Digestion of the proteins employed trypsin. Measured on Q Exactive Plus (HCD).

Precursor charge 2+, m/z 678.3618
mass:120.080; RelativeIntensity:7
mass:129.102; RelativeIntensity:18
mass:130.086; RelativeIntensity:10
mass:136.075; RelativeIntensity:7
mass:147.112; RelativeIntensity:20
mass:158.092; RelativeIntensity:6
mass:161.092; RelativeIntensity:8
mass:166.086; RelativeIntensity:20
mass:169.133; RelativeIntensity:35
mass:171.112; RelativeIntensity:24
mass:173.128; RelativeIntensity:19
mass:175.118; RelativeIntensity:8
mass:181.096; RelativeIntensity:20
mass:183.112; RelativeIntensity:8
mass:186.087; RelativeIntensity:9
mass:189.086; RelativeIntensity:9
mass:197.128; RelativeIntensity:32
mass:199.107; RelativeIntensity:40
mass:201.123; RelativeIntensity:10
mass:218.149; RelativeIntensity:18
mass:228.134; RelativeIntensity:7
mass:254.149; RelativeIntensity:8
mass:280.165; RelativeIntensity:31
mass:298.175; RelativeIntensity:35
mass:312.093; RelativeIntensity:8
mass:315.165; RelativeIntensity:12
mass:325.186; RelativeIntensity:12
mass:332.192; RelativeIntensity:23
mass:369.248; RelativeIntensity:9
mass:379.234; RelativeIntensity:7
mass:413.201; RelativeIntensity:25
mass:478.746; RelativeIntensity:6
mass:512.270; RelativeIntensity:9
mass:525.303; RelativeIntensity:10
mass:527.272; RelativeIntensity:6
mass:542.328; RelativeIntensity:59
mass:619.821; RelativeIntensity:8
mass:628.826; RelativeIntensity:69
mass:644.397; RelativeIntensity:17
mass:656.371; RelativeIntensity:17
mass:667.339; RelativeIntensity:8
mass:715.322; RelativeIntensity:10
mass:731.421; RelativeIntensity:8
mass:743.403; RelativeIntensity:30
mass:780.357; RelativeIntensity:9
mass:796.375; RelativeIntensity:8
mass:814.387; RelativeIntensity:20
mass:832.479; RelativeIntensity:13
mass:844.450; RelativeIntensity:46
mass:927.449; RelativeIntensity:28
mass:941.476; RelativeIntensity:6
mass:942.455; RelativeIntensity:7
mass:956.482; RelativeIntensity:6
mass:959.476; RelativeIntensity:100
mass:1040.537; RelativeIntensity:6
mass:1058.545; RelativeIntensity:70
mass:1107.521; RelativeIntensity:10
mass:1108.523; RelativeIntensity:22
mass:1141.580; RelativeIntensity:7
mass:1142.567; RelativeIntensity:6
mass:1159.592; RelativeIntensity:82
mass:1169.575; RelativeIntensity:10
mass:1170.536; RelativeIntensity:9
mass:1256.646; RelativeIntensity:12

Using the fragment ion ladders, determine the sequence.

Neutral mass 1354.709 Da (precursor m/z 678.3618, 2+).

y ions read from the C-terminal end; the starting point is water plus a proton (19.018):
y1 147.112: +128.094 = K
y2 218.149: +71.037 = A
y3 332.192: +114.043 = N
y5 542.328: +210.136 = a mass that would fit L/I + P
y6 656.371: +114.043 = N
y7 743.403: +87.032 = S
y8 844.450: +101.047 = T
y9 959.476: +115.026 = D
y10 1058.545: +99.069 = V
y11 1159.592: +101.047 = T
y12 1256.646: +97.054 = P
Spacing between the final y ion and MH+: 99.07 = V

b ions read from the N-terminal end; the starting point is a proton (1.007):
b2 197.128: +196.121 = a mass that would fit P + V
b3 298.175: +101.047 = T
b5 512.270: +214.095 = a mass that would fit D + V
b? 814.387: +302.117 = a gap, left open

Putting the steps together: VPTVDTSN{210.136}NAK. This is not a full sequence.

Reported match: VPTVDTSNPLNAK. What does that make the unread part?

210.136 Da is PL, whose residues add up to 210.137.
Whole peptide: calculated 1354.709 Da, measured 1354.709.

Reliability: high
Assigned peaks: y1 = 147.112, y2 = 218.149, y3 = 332.192, y5 = 542.328, y6 = 656.371, y7 = 743.403, y8 = 844.450, y9 = 959.476, y10 = 1058.545, y11 = 1159.592, y12 = 1256.646, y12²⁺ = 628.826, b2 = 197.128, b3 = 298.175, b5 = 512.270, b8 = 814.387, y1-H2O = 129.102, y1-NH3 = 130.086, y2-NH3 = 201.123, y3-NH3 = 315.165, y5-NH3 = 525.303, y9-NH3 = 942.455, y10-H2O = 1040.537, y11-H2O = 1141.580, y11-NH3 = 1142.567, y12-H2O²⁺ = 619.821, b3-H2O = 280.165, b4-H2O = 379.234, b8-H2O = 796.375, a2 = 169.133, int(NA-CO) = 158.092, int(TS-CO) = 161.092, int(PT-CO) = 171.112, int(PT-H2O) = 181.096, int(NA) = 186.087, int(TS) = 189.086, int(PT) = 199.107, int(LN) = 228.134, int(NPL) = 325.186, int(PTVD) = 413.201